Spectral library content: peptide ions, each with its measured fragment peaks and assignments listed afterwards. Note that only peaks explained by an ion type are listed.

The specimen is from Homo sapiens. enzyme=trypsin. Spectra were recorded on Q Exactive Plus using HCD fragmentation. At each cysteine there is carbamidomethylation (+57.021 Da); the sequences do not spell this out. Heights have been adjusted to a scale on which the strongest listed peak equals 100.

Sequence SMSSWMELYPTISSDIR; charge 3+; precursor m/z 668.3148
136.076 81 Y immonium
191.085 17 a2
219.080 12 b2
243.133 13 int(EL)
261.091 9 int(ME)
288.204 37 y2
374.175 8 int(MEL)
444.743 26 y8(2+)
517.271 15 y9-H2O(2+)
577.297 39 y5
690.379 21 y6
791.430 29 y7
839.313 11 b7
870.461 23 y8-H2O
888.476 100 y8
1051.554 10 y9
1052.567 12 y9 iso1
Confidence: very strong, 99%